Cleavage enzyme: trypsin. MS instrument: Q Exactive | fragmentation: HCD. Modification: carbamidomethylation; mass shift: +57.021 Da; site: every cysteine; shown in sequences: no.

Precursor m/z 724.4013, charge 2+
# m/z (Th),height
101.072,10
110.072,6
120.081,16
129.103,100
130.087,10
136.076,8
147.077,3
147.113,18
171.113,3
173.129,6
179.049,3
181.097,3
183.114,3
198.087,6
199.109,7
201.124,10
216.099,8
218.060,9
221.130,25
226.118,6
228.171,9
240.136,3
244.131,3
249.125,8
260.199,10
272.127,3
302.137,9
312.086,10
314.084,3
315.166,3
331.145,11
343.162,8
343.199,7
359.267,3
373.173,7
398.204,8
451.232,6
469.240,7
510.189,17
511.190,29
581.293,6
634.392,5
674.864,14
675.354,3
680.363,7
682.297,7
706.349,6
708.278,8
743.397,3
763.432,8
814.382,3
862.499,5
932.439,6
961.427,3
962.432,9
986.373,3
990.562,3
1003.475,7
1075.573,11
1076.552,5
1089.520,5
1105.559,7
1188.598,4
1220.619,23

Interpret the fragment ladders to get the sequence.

Precursor: m/z 724.4013; charge: 2+; neutral mass: 1446.788 Da.

The y series is read from the C-terminus and starts from water plus a proton (19.018):
y1 147.113: +128.095 = K
y2 260.199: +113.086 = L/I
y3 359.267: +99.068 = V
y5 634.392: +275.125 = perhaps F + Q, or K + M(+15.99) (order unknown)
y6 763.432: +129.040 = E
y7 862.499: +99.067 = V
y8 990.562: +128.063 = Q
y10 1220.619: +230.057 = possibly D + D
What is left from the last y ion to MH+: 227.18 = perhaps K + V (order unknown)

b ladder, starting at 1.007 for a proton, read from the N-terminus:
b2 228.171: +227.164 = perhaps K + V (order unknown)
b3 343.199: +115.028 = D
b 814.382: +471.183 = an unread stretch
b 1089.520: +275.138 = perhaps F + Q, or K + M(+15.99) (order unknown)
b 1188.598: +99.078 = V
Delta (MH+ - H2O - last b): 241.19 = perhaps K + L/I (order unknown)

b 343.199 plus y 990.562 differs from the neutral mass plus two protons by 115.04 = D

Reading, N- to C-terminus: [227.164 Da]DDQVE[275.138 Da]VLK (unresolved stretches are given as masses). Mass does not tell L from I, so L stands for either.

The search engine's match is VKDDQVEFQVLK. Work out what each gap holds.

Gap 227.164 -> VK (227.163)
Gap 275.138 -> FQ (275.127)
The peptide's calculated mass is 1446.772 Da.

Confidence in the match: high
Ion assignments:
147.113 y1
260.199 y2
359.267 y3
634.392 y5
763.432 y6
862.499 y7
990.562 y8
1220.619 y10
674.864 y11^2+
228.171 b2
343.199 b3
814.382 b7
1089.520 b9
1188.598 b10
129.103 y1-H2O
130.087 y1-NH3
343.162 int DQV
101.072 immonium Q
120.081 immonium F